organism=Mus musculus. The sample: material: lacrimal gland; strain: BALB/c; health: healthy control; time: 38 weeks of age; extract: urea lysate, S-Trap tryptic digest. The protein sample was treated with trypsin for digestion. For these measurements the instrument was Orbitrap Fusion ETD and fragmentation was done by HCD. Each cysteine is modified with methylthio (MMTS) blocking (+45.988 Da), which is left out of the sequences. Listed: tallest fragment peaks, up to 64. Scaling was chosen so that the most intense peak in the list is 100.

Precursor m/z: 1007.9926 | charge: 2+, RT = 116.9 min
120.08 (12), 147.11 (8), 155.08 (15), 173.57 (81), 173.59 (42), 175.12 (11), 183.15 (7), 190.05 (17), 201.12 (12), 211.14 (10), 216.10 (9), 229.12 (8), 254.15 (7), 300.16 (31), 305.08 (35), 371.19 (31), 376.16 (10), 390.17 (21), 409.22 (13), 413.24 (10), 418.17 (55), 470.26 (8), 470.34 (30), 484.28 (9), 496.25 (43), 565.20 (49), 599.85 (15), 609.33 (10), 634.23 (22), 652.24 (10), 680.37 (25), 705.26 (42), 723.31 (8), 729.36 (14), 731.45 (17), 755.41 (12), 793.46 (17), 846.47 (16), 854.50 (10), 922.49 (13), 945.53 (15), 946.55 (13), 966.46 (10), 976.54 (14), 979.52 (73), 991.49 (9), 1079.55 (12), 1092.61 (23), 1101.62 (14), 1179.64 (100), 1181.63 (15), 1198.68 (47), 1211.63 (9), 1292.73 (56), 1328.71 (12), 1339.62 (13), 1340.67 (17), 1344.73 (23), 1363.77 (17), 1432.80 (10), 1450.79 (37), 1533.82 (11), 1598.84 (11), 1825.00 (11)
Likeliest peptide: [Acetyl]-M[Oxidation]DLM[Oxidation]SALSLGELALSFSR - confident, 99%
Mods: acetylation on the N-terminus, oxidation on M1 and oxidation on M4; Calculated monoisotopic mass: 2013.9751 Da; Error: -2.2 ppm; Cleavages seen: 16 of 17; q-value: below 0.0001; Source protein: Trimeric intracellular cation channel type A (Tmem38a, Q3TMP8); Protein positions: 1-18; Species: Mus musculus; Stretches of unproven order: F16-S17
Peaks accounted for: imm F at 120.08 | y1+ at 175.12 | b1+ at 190.05 | internal LS at 201.12 | internal DL at 229.12 | b2+ at 305.08 | internal DLM[Oxidation] at 376.16 | a3+ at 390.17 | y3+ at 409.22 | internal LGEL at 413.24 | b3+ at 418.17 | y4+ at 496.25 | b4+ at 565.20 | y5+ at 609.33 | b5-H2O+ at 634.23 | b5+ at 652.24 | y6+ at 680.37 | b6-H2O+ at 705.26 | y7+ at 793.46 | y8+ at 922.49 | y9+ at 979.52 | y10+ at 1092.61 | y11+ at 1179.64 | y12+ at 1292.73 | y13+ at 1363.77 | y14-H2O+ at 1432.80 | y14+ at 1450.79
Further peaks fit a co-eluting peptide: ADIALVELLYHVEELDPGVVDNFPLLK (3+, m/z 1007.88): y1+ at 147.11 | b3+ at 300.16 | b4+ at 371.19 | y4+ at 470.34 | b5+ at 484.28 | y6+ at 731.45 | y7+ at 846.47 | b10+ at 1101.62 | y11+ at 1198.68